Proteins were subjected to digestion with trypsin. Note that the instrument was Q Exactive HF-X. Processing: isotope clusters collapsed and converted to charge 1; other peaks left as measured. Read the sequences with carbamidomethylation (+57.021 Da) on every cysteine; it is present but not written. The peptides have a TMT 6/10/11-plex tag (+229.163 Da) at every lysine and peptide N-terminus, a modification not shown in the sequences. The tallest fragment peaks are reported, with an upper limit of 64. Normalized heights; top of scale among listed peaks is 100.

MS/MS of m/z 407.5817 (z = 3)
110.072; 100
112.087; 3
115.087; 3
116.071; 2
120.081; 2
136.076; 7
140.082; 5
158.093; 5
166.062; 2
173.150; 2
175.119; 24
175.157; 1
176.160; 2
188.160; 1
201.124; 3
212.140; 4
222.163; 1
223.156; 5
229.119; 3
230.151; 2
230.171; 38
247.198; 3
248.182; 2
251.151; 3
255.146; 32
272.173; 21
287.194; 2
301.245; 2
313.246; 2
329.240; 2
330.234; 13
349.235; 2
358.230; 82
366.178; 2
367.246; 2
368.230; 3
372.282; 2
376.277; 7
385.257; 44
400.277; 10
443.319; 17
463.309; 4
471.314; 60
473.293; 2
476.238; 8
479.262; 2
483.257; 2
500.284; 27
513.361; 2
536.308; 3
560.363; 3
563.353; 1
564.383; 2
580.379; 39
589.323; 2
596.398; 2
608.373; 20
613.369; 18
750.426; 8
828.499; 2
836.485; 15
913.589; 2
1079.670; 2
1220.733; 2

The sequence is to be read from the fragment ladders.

Neutral mass 1219.723 Da (precursor m/z 407.5817, 3+).

For the y series, read from the C-terminus and start from water plus a proton (19.018):
y1 175.119: +156.101 = R
y2 272.173: +97.054 = P
y3 385.257: +113.084 = L/I
y4 500.284: +115.027 = D
y5 613.369: +113.085 = L/I
y6 750.426: +137.057 = H
Going from the last y ion to the whole peptide (MH+): 470.30 = a gap (could be L/I + Q, after taking off the terminal +229.16, in either order)

The b series is read from the N-terminus and starts from a proton (1.007):
b1 358.230: +357.223 = Q with the terminal +229.16
b2 471.314: +113.084 = L/I
b3 608.373: +137.059 = H
b5 836.485: +228.112 = a gap (could be D + L/I, or E + V, or M + P, in either order)
MH+ - H2O - last b ion: 366.23 = a gap, left open

Spectrum assigned to QIHIDIPR (calc. 1219.724 Da). The masses do not tell L from I, so that choice is not read from the ladders.

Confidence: confident
Peak identities:
ion	m/z
imm(H)	110.07
imm(R-NH3)	112.09
y1-NH3+	158.09
y1+	175.12
int. ID-CO	201.12
int. IH-CO	223.16
int. ID	229.12
whole tag	230.17
int. IH	251.15
y2-NH3+	255.15
y2+	272.17
a1+	330.23
b1+	358.23
int. HID	366.18
y3-H2O+	367.25
y3-NH3+	368.23
y3+	385.26
a2+	443.32
b2+	471.31
int. IHID	479.26
y4-NH3+	483.26
y4+	500.28
a3+	580.38
b3+	608.37
y5+	613.37
y6+	750.43
b5+	836.49
p+	1220.73